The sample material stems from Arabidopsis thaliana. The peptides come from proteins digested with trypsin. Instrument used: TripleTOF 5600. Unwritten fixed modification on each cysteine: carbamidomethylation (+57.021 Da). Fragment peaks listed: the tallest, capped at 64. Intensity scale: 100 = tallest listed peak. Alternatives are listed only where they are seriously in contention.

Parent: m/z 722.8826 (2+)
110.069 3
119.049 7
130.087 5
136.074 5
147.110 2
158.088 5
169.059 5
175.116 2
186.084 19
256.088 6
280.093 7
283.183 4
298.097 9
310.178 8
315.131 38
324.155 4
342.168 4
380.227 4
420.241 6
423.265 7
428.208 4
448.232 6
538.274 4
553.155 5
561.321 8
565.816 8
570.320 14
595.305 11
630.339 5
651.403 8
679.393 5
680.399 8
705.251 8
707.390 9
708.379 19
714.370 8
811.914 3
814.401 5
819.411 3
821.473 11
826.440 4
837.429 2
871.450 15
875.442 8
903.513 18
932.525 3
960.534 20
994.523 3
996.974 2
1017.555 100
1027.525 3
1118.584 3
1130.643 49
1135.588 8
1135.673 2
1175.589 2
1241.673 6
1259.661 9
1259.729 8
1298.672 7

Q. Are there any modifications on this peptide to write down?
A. No, there is none to report.

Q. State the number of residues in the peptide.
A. Peptide length = 13 residues.

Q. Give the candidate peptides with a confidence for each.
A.
1. NAELGGPVHFLYK: almost certain

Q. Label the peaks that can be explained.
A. 110.07 (immonium H), 130.09 (y(1)-NH3+), 136.07 (immonium Y), 147.11 (y(1)+), 169.06 (b(2)-NH3+), 186.08 (b(2)+), 310.18 (y(2)+), 315.13 (b(3)+), 423.27 (y(3)+), 428.21 (b(4)+), 565.82 (y(10)++), 570.32 (y(4)+), 630.34 (y(11)++), 707.39 (y(5)+), 714.37 (parent-NH3++), 875.44 (b(9)+), 903.51 (y(7)+), 960.53 (y(8)+), 1017.56 (y(9)+), 1118.58 (b(11)-NH3+), 1130.64 (y(10)+), 1135.59 (b(11)+), 1241.67 (y(11)-H2O+), 1259.66 (y(11)+), 1298.67 (b(12)+)

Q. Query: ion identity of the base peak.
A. m/z 1017.555, ion y(9)+, the last 9 residues (GGPVHFLYK), charge 1+.

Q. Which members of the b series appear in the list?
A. b2, b3, b4, b9, b11 and b12.

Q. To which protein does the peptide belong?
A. Transcription regulator (NOT1, F4HVV6), residues 2130 to 2142 (other genes whose proteins hold it: 5).

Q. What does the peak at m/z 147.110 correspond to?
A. Ion y(1)+ is the peak at m/z 147.110: the last residue (K), charge 1+.